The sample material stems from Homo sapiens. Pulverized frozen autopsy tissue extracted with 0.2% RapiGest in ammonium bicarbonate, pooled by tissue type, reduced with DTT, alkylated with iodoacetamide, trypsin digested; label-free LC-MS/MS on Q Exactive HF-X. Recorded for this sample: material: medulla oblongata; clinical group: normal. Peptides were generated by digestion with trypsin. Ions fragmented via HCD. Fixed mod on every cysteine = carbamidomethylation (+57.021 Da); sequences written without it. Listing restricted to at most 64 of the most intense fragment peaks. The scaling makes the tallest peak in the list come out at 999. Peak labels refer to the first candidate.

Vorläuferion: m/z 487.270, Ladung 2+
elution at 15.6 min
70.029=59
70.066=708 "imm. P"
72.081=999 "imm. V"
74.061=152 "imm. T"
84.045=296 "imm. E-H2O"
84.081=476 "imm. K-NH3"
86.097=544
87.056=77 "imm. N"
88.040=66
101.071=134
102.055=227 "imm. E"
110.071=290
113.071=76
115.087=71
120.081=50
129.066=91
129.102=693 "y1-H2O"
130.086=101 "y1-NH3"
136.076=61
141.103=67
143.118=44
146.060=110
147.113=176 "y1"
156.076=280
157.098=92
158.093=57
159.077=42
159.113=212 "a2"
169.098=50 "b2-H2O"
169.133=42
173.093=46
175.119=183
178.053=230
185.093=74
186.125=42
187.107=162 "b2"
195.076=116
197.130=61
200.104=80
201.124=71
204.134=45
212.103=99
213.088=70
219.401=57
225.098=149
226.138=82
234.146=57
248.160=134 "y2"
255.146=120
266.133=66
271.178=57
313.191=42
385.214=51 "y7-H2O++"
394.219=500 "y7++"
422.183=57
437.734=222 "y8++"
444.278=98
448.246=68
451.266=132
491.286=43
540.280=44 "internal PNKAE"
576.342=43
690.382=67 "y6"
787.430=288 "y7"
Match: VSPNKAETK
Confidence in the match: confident, 99%
Next best: none in contention
Calculated monoisotopic mass: 972.5240 Da; Bond coverage: 5 of 8; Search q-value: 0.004; Source protein: Breast carcinoma-amplified sequence 1 (BCAS1, O75363); Position in protein: 295-303; Cleavage: one end was not made by the enzyme